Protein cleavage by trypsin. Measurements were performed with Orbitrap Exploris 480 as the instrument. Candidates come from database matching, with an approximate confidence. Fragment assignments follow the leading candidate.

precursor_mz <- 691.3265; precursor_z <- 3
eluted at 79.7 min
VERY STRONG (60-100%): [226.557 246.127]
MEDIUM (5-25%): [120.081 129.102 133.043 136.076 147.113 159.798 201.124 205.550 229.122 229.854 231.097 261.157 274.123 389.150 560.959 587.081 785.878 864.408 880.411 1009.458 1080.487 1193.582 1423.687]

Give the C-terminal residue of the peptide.
Lysine [K].

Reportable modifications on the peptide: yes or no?
Yes. What should be reported: carbamidomethylation on C1.

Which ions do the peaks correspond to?
147.113 y1; 261.157 y2; 880.411 y7; 1009.458 y8; 1080.487 y9; 1193.582 y10; 1423.687 y12; 785.878 y13^2+; 274.123 b2; 389.150 b3; 129.102 y1-H2O; 133.043 a1; 246.127 a2; 231.097 internal-TE; 120.081 F immonium

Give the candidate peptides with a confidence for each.
#1 C[Carbamidomethyl]LDLFTEIAEDKDNFNK 99%

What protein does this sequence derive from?
Histidine kinase/HSP90-like ATPase domain-containing protein (FOMPIDRAFT_1109676, S8EQ62, Fomitopsis schrenkii), residues 393 to 409.

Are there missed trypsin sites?
Missed cleavages: 1; C-terminal to K12.

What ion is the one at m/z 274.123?
Assignment for m/z 274.123: b2, i.e. the first 2 residues (CL), charge 1+.